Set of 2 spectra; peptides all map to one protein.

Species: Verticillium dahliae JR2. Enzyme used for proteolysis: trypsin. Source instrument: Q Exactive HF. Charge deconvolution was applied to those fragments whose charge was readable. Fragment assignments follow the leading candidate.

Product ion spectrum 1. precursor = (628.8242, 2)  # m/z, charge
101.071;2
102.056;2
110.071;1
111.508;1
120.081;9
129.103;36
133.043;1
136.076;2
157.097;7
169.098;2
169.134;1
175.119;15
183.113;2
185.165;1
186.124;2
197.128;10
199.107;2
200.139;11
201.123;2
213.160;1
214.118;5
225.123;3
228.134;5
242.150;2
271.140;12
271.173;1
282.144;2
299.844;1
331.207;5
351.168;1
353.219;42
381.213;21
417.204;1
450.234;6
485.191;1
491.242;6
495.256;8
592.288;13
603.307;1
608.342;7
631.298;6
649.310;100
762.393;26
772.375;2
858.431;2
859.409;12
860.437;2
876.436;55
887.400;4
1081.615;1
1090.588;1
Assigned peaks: imm(Q) at 101.071 | internal-GV-CO at 129.103 | imm(C(cam)) at 133.043 | internal-GV at 157.097 | y_1 at 175.119 | internal-VN-CO at 186.124 | a_2 at 197.128 | internal-NI-CO at 200.139 | internal-VN at 214.118 | b_2 at 225.123 | internal-NI at 228.134 | internal-GVN at 271.140 | b_3 at 282.144 | y_3 at 331.207 | a_4 at 353.219 | b_4 at 381.213 | y_4 at 491.242 | b_5 at 495.256 | y_5 at 592.288 | b_6 at 608.342 | y_6-H2O at 631.298 | y_6 at 649.310 | y_7 at 762.393 | y_8-H2O at 858.431 | y_8-NH3 at 859.409 | y_8 at 876.436
Rank 1: [-17.0265]-QIGVNIGTC[+57.0215]GVR (confidence 0.99)

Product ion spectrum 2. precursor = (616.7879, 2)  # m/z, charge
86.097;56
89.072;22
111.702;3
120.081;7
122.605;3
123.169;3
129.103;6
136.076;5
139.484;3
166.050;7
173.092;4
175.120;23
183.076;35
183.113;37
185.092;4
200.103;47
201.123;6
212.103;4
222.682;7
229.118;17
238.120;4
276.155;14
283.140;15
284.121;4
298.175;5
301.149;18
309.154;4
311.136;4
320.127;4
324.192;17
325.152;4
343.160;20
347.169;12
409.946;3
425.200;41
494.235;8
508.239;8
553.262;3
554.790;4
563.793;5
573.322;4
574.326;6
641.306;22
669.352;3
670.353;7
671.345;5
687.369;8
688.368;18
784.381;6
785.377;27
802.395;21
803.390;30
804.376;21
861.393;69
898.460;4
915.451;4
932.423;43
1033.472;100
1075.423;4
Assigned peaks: imm(F) at 120.081 | imm(Y) at 136.076 | internal-TA at 173.092 | y_1 at 175.120 | b_2-NH3 at 183.076 | b_2 at 200.103 | b_3-H2O at 283.140 | b_3-NH3 at 284.121 | b_3 at 301.149 | internal-FGD at 320.127 | y_3 at 347.169 | y_4 at 494.235 | y_9-H2O^2 at 508.239 | y_5 at 641.306 | y_6 at 804.376 | y_7 at 861.393 | y_8 at 932.423 | y_9 at 1033.472
Rank 1: AQTAGYFFGDR (confidence 0.99)

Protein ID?
4-aminobutyrate aminotransferase (BJF96_g9582, A0A2J8CPC2).

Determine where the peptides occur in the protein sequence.
AQTAGYFFGDR (320-330), QIGVNIGTCGVR (420-431).

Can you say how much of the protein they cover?
The covered part amounts to 23 of 460 residues (5%).